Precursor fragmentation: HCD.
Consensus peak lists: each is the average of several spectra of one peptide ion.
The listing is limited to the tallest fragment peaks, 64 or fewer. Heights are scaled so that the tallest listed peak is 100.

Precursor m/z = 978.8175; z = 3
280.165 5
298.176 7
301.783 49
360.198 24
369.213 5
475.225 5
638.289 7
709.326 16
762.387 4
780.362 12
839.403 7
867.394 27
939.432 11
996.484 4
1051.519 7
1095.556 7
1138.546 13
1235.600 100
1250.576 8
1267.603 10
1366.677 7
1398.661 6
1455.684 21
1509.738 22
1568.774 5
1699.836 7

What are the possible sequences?
QTAQPHVYAVGDVIGYPSLASAAYDQGR, 0.99

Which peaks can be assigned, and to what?
y3 360.198
y4 475.225
y5 638.289
y6 709.326
y7 780.362
y8 867.394
y10 1051.519
y11 1138.546
y12 1235.600
y13 1398.661
y14 1455.684
y15 1568.774
b7 762.387
b9 996.484
b10 1095.556
b12 1267.603
b13 1366.677
b16 1699.836
b12-NH3 1250.576
internal PSL-H2O 280.165
internal PSL 298.176
internal PSLA 369.213